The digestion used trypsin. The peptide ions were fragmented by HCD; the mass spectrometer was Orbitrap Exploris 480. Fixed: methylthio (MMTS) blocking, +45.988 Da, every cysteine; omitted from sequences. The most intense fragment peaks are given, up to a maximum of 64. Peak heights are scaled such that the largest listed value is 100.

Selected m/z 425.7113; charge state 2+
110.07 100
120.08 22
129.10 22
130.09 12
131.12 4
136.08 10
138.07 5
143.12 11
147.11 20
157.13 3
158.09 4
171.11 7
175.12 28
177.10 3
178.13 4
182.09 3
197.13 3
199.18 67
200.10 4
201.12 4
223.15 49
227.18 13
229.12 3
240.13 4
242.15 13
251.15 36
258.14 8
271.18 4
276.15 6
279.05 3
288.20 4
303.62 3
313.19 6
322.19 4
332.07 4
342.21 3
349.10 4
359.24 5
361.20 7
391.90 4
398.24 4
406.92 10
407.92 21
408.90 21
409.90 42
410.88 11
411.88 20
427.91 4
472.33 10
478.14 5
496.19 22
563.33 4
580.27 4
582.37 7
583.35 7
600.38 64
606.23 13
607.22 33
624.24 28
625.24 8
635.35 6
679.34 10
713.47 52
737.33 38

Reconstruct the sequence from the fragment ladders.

A precursor at m/z 425.7113 with charge 2+ means a neutral mass of 849.408 Da.

y ladder, read from the C-terminal end, beginning with water plus a proton (19.018):
y1 147.11: +128.09 = K
y2 276.15: +129.04 = E
y4 496.19: +220.04 = maybe A + C(+45.99); order not shown
y5 624.24: +128.05 = Q
y6 737.33: +113.09 = L/I
The whole peptide (MH+) lies 113.09 above the last y ion, matching L/I

The steps fix LLQ[gap 220.04]EK, where a mass stands for residues that they leave open. Any L could be I.

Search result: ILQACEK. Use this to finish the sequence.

- AC[Methylthio]: calculated 220.034, observed 220.04
Peptide mass: 849.409 Da (calculated).

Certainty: 98%
Annotation:
147.11: y1
276.15: y2
496.19: y4
624.24: y5
737.33: y6
227.18: b2
129.10: y1-18
130.09: y1-17
258.14: y2-18
606.23: y5-18
607.22: y5-17
303.62: y5-18(2+)
199.18: a2
313.19: int LQA
349.10: int QAC
478.14: int QACE